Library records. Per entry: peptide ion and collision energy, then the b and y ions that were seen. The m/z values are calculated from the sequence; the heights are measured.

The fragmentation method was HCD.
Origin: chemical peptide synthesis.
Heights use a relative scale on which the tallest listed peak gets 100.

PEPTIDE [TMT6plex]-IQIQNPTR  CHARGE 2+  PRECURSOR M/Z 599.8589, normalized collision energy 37
    175.119:92 "y1"
    276.167:3 "y2"
    343.254:72 "b1"
    373.219:38 "y3"
    471.313:100 "b2"
    487.262:16 "y4"
    584.397:61 "b3"
    615.321:26 "y5"
    712.456:76 "b4"
    728.405:32 "y6"
    826.498:96 "b5"
    856.464:98 "y7"
    923.551:4 "b6"
    1024.599:23 "b7"

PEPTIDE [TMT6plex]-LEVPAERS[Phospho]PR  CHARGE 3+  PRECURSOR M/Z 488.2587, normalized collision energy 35
    175.119:29 "y1"
    272.172:100 "y2"
    298.139:3 "y4++"
    343.254:9 "b1"
    446.705:2 "y7++"
    472.297:45 "b2"
    496.240:1 "y8++"
    512.803:18 "b7++"
    571.365:35 "b3"
    596.302:13 "b8++"
    739.455:5 "b5"
    868.498:7 "b6"
    892.404:2 "y7"

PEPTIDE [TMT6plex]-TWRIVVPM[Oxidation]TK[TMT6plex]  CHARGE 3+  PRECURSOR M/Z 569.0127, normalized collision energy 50
    331.218:41 "b1"
    337.203:100 "b3++"
    361.209:1 "y4++"
    376.276:93 "y1"
    393.745:16 "b4++"
    443.279:16 "b5++"
    477.323:38 "y2"
    492.813:5 "b6++"
    517.297:33 "b2"
    541.340:5 "b7++"
    624.359:2 "y3"
    673.398:16 "b3"
    721.412:1 "y4"
    786.482:7 "b4"
    885.551:11 "b5"
    984.619:4 "b6"

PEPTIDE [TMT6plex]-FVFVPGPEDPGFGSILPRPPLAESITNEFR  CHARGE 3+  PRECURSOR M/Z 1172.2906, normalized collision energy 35
    175.119:7 "y1"
    322.187:13 "y2"
    377.239:23 "b1"
    476.307:29 "b2"
    623.375:68 "b3"
    666.321:1 "y5"
    687.357:2 "y12++"
    722.444:58 "b4"
    813.934:2 "y14++"
    866.437:5 "y7"
    876.518:2 "b6"
    999.044:1 "y18++"
    1072.579:1 "y19++"
    1102.613:1 "b8"
    1149.616:100 "y21++"
    1207.129:2 "y22++"
    1217.640:13 "b9"
    1320.177:1 "y24++"
    1348.688:2 "y25++"
    1373.706:10 "y12"
    1397.214:20 "y26++"
    1446.748:2 "y27++"
    1520.282:2 "y28++"
    1569.817:1 "y29++"

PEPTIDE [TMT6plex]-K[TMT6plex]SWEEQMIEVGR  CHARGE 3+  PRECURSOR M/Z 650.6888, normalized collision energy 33
    175.119:57 "y1"
    232.140:7 "y2"
    294.218:18 "b1++"
    331.209:60 "y3"
    337.734:15 "b2++"
    430.773:20 "b3++"
    460.251:17 "y4"
    495.295:49 "b4++"
    559.816:34 "b5++"
    573.336:23 "y5"
    587.428:11 "b1"
    623.845:100 "b6++"
    689.365:84 "b7++"
    704.376:27 "y6"
    745.908:33 "b8++"
    810.429:58 "b9++"
    832.435:28 "y7"
    859.963:7 "b10++"
    888.474:15 "b11++"
    961.477:23 "y8"
    1090.520:15 "y9"
    1276.599:7 "y10"
    1363.631:11 "y11"